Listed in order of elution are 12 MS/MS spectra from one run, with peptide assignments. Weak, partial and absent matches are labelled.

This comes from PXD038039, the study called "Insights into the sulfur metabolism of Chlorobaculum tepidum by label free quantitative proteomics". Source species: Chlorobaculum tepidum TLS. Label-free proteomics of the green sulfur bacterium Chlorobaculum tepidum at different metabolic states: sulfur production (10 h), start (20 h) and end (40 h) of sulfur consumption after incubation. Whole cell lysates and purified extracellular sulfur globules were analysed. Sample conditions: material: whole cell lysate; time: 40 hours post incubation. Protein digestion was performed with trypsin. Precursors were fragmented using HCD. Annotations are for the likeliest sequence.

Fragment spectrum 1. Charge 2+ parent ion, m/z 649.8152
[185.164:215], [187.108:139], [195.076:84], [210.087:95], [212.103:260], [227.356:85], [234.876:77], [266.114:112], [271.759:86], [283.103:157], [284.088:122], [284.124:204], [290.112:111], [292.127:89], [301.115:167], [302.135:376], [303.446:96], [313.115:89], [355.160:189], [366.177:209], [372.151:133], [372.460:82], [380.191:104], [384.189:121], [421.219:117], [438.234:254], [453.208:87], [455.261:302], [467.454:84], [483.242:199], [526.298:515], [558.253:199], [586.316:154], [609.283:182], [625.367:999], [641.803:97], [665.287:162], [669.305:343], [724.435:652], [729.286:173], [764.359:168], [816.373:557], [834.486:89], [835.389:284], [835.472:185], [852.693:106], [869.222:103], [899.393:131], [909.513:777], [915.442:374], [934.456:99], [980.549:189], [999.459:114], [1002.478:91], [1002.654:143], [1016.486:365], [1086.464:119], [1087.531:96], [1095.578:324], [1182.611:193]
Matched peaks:
| m/z | ion |
|---|---|
| 483.24 | y4 |
| 669.31 | y6 |
| 915.44 | y8 |
| 1016.49 | y9 |
| 1087.53 | y10 |
| 212.10 | b2 |
| 384.19 | b4 |
| 999.46 | y9-NH3 |
| 195.08 | b2-NH3 |
| 266.11 | b3-NH3 |
| 366.18 | b4-H2O |
Top candidate: NPATVFGEGHNR
Chance of being right: 90%
Mods: none | Mass error: -0.4 ppm | Share of listed intensity explained: 18% | From protein: ABC transporter efflux protein (CT1351, Q8KCR2) | Order taken from the database: N1-P2, V5-F6, G7-E8, G9-R12

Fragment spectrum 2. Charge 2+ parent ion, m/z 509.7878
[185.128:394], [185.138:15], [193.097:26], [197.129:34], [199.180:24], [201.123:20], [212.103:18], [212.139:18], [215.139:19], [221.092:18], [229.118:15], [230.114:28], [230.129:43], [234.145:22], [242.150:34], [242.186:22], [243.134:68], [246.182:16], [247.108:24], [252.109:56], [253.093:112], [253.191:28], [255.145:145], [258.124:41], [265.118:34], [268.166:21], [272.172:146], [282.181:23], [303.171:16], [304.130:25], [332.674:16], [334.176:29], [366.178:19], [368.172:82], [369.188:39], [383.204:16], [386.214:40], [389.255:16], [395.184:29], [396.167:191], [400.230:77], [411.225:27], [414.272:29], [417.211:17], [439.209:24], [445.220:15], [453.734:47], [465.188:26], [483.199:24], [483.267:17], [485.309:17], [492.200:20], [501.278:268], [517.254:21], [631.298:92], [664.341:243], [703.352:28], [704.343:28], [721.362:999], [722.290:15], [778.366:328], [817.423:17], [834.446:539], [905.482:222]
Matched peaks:
| m/z | ion |
|---|---|
| 272.17 | y2 |
| 400.23 | y3 |
| 501.28 | y4 |
| 664.34 | y5 |
| 332.67 | y5(2+) |
| 721.36 | y6 |
| 834.45 | y7 |
| 905.48 | y8 |
| 185.13 | b2 |
| 255.15 | y2-NH3 |
| 383.20 | y3-NH3 |
| 483.27 | y4-H2O |
| 703.35 | y6-H2O |
| 704.34 | y6-NH3 |
| 817.42 | y7-NH3 |
| 193.10 | internal GY-CO |
| 212.10 | internal TQ-H2O |
| 221.09 | internal GY |
| 230.11 | internal TQ |
| 242.15 | internal ALG |
| 247.11 | internal YT-H2O |
| 265.12 | internal YT |
| 334.18 | internal LGY |
Top candidate: LALGYTQPR
Chance of being right: 99%
Mods: none | Mass error: +0.3 ppm | Share of listed intensity explained: 66% | From protein: Aminoglycoside phosphotransferase domain-containing protein (CT0831, Q8KE59) | Order taken from the database: P8-R9

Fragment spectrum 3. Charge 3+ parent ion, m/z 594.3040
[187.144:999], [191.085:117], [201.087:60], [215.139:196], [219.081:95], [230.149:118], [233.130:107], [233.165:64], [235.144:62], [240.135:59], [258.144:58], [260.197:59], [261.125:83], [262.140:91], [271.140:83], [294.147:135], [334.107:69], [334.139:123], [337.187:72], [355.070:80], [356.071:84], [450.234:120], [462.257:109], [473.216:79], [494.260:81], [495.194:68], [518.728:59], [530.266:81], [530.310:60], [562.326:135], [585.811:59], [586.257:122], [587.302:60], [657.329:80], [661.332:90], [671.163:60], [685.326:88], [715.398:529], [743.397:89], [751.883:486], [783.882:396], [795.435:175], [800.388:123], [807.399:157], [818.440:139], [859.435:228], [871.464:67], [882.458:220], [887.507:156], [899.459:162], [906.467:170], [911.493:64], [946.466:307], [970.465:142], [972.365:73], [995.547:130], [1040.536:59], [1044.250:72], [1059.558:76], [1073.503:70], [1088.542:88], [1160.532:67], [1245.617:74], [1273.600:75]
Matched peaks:
| m/z | ion |
|---|---|
| 294.15 | y2 |
| 494.26 | y4 |
| 783.88 | y13(2+) |
| 215.14 | b2 |
| 800.39 | b7 |
| 899.46 | b8 |
| 450.23 | b8(2+) |
| 230.15 | y2-CH4SO |
| 818.44 | y7-CH4SO |
| 751.88 | y13-CH4SO(2+) |
| 187.14 | a2 |
| 871.46 | a8 |
Top candidate: TLANERDVPYQSLM[Oxidation]K
Chance of being right: 90%
Mods: oxidation on M14 | Mass error: +4.3 ppm | Share of listed intensity explained: 35% | From protein: Helix-turn-helix protein, CopG family (CT0820, Q8KE70) | Order taken from the database: T1-L2, A3-D7, P9-Q11, S12-L13, M14-K15

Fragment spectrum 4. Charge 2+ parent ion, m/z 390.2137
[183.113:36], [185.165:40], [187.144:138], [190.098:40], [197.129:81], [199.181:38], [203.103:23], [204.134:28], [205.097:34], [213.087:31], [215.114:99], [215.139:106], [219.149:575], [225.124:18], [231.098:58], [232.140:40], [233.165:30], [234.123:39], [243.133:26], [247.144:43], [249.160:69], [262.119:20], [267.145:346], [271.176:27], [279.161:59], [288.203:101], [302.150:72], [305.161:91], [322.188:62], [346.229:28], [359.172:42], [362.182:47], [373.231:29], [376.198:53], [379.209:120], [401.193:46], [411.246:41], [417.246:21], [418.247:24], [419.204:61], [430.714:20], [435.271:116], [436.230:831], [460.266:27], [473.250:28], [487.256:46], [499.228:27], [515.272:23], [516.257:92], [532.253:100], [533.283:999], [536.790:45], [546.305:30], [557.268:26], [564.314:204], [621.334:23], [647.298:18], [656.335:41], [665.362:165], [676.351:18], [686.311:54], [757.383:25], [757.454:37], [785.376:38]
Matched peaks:
| m/z | ion |
|---|---|
| 232.14 | y2 |
| 379.21 | y3 |
| 436.23 | y4 |
| 533.28 | y5 |
| 267.15 | y5(2+) |
| 247.14 | b2 |
| 215.11 | y2-NH3 |
| 362.18 | y3-NH3 |
| 419.20 | y4-NH3 |
| 516.26 | y5-NH3 |
| 219.15 | a2 |
| 197.13 | internal VP |
| 205.10 | internal GF |
| 262.12 | internal GFG |
| 302.15 | internal PGF |
| 359.17 | internal PGFG |
Top candidate: FVPGFGR
Chance of being right: 95%
Mods: none | Mass error: +0.3 ppm | Share of listed intensity explained: 59% | From protein: Isoprenylcysteine carboxylmethyltransferase family protein (CT1678, Q8KBV4) | Order taken from the database: F1-V2, G6-R7

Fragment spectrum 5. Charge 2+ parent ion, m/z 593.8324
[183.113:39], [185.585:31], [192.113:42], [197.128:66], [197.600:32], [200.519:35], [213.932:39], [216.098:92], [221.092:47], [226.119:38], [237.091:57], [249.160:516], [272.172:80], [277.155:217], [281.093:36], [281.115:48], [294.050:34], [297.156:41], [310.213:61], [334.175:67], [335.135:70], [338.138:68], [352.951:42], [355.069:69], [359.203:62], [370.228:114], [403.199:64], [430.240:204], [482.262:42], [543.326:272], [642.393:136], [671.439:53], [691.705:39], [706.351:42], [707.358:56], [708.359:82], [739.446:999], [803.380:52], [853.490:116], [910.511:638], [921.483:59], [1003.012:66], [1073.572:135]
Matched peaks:
| m/z | ion |
|---|---|
| 272.17 | y2 |
| 359.20 | y3 |
| 430.24 | y4 |
| 543.33 | y5 |
| 642.39 | y6 |
| 739.45 | y7 |
| 370.23 | y7(2+) |
| 853.49 | y8 |
| 910.51 | y9 |
| 1073.57 | y10 |
| 277.16 | b2 |
| 334.18 | b3 |
| 249.16 | a2 |
| 197.13 | internal PV |
| 221.09 | internal YG |
| 310.21 | internal PVI |
| 335.14 | internal YGN |
Top candidate: LYGNPVIASPR
Chance of being right: 99%
Mods: none | Mass error: -0.3 ppm | Share of listed intensity explained: 75% | From protein: Peptide ABC transporter, periplasmic peptide-binding protein (CT1632, Q8KBZ8) | Order taken from the database: P10-R11

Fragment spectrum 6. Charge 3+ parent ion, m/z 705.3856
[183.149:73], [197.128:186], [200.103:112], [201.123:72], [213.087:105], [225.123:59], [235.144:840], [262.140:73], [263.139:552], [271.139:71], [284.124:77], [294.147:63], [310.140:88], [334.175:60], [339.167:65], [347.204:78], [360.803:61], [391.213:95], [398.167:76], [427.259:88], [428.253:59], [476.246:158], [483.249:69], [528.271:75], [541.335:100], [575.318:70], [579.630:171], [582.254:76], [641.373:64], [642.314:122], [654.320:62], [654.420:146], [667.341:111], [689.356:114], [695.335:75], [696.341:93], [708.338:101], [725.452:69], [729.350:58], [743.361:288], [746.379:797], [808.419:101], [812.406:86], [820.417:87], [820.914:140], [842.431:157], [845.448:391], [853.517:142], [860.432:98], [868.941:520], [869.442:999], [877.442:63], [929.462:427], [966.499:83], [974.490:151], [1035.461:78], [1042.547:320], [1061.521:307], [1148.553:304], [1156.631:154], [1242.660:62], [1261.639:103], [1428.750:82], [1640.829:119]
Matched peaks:
| m/z | ion |
|---|---|
| 347.20 | y3 |
| 476.25 | y4 |
| 575.32 | y5 |
| 689.36 | y6 |
| 746.38 | y7 |
| 845.45 | y8 |
| 974.49 | y9 |
| 1061.52 | y10 |
| 1148.55 | y11 |
| 1261.64 | y12 |
| 428.25 | b4 |
| 541.34 | b5 |
| 654.42 | b6 |
| 725.45 | b7 |
| 853.52 | b8 |
| 427.26 | b8(2+) |
| 729.35 | y7-NH3 |
| 271.14 | internal VGN |
Top candidate: VAKELIAQLSSEVGNVETAR
Chance of being right: 99%
Mods: none | Mass error: -1.4 ppm | Share of listed intensity explained: 30% | From protein: DNA-directed RNA polymerase subunit beta' (rpoC, Q8KG14) | Order taken from the database: V1-E4, T18-R20

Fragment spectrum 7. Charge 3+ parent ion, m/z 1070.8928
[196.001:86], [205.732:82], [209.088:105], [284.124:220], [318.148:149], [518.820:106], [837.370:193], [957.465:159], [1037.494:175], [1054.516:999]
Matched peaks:
| m/z | ion |
|---|---|
| 957.47 | y9 |
| 1054.52 | y10 |
| 318.15 | b3 |
| 1037.49 | y10-NH3 |
| 284.12 | internal PAD |
Top candidate: VAM[Oxidation]PADWPNNLLIKDHVIIPPANNVEDAK
Chance of being right: 60%
Alternative assignments: something unlisted, probability 40%

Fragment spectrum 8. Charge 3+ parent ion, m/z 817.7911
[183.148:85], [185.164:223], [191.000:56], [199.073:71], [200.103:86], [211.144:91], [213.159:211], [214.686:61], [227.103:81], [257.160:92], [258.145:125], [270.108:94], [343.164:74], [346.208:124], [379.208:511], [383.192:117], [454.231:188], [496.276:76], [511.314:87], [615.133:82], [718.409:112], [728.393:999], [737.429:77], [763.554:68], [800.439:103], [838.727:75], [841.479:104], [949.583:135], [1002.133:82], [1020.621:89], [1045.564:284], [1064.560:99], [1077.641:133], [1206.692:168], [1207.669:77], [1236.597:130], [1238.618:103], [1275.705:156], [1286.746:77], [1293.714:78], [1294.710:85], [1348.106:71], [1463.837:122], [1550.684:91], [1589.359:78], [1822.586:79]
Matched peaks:
| m/z | ion |
|---|---|
| 346.21 | y3 |
| 728.39 | y7 |
| 841.48 | y8 |
| 1045.56 | y10 |
| 213.16 | b2 |
| 949.58 | b9 |
| 1020.62 | b10 |
| 1077.64 | b11 |
| 1206.69 | b12 |
| 1293.71 | b13 |
| 257.16 | y2-H2O |
| 258.15 | y2-NH3 |
| 1275.71 | b13-H2O |
| 185.16 | a2 |
| 183.15 | internal LP-CO |
| 200.10 | internal AQ |
| 211.14 | internal LP |
| 270.11 | internal PGD |
| 383.19 | internal LPGD |
| 454.23 | internal PGDLA |
| 1294.71 | b13+i |
Top candidate: IVLARPAVEAGESLGFLPGDLAQK
Chance of being right: 90%
Mods: none | Mass error: -0.7 ppm | Share of listed intensity explained: 59% | From protein: PhoH-like protein (CT1259, Q8KCZ8) | Order taken from the database: I1-V2, L3-E9, G15-F16, P18-L21, A22-K24

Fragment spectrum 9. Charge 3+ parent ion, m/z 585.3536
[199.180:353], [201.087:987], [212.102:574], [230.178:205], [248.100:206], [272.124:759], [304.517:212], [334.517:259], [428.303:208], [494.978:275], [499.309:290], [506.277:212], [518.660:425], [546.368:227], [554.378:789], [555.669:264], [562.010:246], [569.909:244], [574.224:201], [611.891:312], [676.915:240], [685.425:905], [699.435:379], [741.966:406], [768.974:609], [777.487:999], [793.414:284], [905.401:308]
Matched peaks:
| m/z | ion |
|---|---|
| 554.38 | y9(2+) |
| 611.89 | y10(2+) |
| 685.43 | y11(2+) |
| 741.97 | y12(2+) |
| 494.98 | y12(3+) |
| 777.49 | y13(2+) |
| 518.66 | y13(3+) |
| 201.09 | b2 |
| 272.12 | b3 |
| 676.92 | y11-NH3(2+) |
| 768.97 | y13-NH3(2+) |
Top candidate: AEAIFDLRPLAIIRR
Chance of being right: 90%
Mods: none | Mass error: +1.5 ppm | Share of listed intensity explained: 59% | From protein: S-adenosylmethionine synthase (metK, Q8KEG7) | Order taken from the database: A1-E2, L7-R15

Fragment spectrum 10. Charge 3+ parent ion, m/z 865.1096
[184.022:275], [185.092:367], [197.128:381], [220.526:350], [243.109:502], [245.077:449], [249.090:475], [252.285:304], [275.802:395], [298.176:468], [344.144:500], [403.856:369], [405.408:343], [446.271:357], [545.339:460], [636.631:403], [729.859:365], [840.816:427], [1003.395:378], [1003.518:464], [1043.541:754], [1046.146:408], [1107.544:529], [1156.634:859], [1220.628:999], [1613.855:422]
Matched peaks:
| m/z | ion |
|---|---|
| 446.27 | y4 |
| 545.34 | y5 |
| 1107.54 | y10 |
| 1220.63 | y11 |
| 1043.54 | y10-CH4SO |
| 1156.63 | y11-CH4SO |
| 197.13 | b2-H2O |
| 298.18 | b3-H2O |
| 344.14 | internal VDE |
Top candidate: ITTM[Oxidation]LNQVVDEILGDDM[Oxidation]KVTGIR
Chance of being right: 60%
Alternative assignments: something unlisted, probability 40%

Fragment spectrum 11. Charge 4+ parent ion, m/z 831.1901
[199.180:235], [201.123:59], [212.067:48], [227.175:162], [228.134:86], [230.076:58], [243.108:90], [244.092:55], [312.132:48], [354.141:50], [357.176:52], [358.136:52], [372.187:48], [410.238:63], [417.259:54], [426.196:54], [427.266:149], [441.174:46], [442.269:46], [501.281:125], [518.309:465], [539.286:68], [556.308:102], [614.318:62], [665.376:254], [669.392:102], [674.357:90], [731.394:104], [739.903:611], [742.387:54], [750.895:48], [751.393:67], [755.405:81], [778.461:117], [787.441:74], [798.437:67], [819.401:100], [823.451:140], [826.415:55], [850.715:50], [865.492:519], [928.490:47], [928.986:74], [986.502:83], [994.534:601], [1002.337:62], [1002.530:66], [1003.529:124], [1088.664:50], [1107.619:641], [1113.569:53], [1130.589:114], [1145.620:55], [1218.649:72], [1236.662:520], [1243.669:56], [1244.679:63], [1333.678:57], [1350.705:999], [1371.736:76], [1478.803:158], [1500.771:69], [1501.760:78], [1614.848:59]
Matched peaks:
| m/z | ion |
|---|---|
| 417.26 | y3 |
| 674.36 | y5 |
| 787.44 | y6 |
| 1002.53 | y8 |
| 1130.59 | y9 |
| 1243.67 | y10 |
| 1371.74 | y11 |
| 1500.77 | y12 |
| 750.90 | y12(2+) |
| 928.49 | y15(2+) |
| 227.18 | b2 |
| 1113.57 | y9-NH3 |
| 742.39 | y12-NH3(2+) |
| 798.44 | y13-H2O(2+) |
| 199.18 | a2 |
| 358.14 | internal DNQ |
| 442.27 | internal QSLL |
| 751.39 | y12(2+)+i |
| 928.99 | y15(2+)+i |
| 1244.68 | y10+i |
Top candidate: LIVENQSLLNNLDNQIEQLQSQLQENRK
Chance of being right: 90%
Mods: none | Mass error: -0.3 ppm | Share of listed intensity explained: 17% | From protein: Peptidase M23 (CT0557, Q8KEX5) | Order taken from the database: V3-D13, N14-I16, S21-Q22, Q24-E25, N26-K28

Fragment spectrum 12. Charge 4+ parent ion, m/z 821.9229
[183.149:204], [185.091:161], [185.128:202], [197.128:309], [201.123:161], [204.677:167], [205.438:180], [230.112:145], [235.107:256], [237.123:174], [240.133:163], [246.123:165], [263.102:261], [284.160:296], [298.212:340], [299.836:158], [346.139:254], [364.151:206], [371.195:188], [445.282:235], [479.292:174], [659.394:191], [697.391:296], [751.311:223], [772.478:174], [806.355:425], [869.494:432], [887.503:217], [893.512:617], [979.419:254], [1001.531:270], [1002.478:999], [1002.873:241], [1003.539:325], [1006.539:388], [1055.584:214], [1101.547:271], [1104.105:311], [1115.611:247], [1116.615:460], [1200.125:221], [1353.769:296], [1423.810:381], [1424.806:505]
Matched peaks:
| m/z | ion |
|---|---|
| 869.49 | y6 |
| 1423.81 | y12 |
| 1055.58 | y18(2+) |
| 1104.11 | y19(2+) |
| 751.31 | b6 |
| 979.42 | b8 |
| 1424.81 | y12+i |
Top candidate: VFEM[Oxidation]NNVEVPVSWSQVAADILAQKYFRK
Chance of being right: 60%
Alternative assignments: something unlisted, probability 40%